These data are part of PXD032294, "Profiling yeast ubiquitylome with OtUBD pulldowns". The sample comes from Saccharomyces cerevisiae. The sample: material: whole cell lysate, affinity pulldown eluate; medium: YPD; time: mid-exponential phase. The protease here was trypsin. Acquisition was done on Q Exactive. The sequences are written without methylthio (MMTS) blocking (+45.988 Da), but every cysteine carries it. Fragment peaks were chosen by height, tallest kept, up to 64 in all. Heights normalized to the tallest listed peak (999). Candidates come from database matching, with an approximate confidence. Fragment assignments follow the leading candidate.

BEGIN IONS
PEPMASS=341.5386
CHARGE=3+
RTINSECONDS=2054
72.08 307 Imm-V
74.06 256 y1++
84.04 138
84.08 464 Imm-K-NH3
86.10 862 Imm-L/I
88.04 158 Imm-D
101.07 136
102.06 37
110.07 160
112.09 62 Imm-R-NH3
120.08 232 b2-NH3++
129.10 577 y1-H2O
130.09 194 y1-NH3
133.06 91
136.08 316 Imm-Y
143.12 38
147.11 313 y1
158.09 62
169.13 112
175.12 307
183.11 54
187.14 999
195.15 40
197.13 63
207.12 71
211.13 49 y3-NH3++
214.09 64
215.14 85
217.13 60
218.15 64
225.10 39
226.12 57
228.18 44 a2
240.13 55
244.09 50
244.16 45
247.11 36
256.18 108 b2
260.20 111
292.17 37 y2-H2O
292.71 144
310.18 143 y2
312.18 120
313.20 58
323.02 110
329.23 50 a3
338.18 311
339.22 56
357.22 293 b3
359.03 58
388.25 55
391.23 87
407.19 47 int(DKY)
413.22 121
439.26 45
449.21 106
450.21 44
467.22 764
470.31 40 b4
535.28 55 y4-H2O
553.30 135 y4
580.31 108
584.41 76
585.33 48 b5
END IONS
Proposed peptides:
* RVTIDKYK	firm
Precursor error: +1.9 ppm | Backbone bonds with an ion: 6 of 7 | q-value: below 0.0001 | Organism: Saccharomyces cerevisiae | Residues whose order the peaks leave open: R1-V2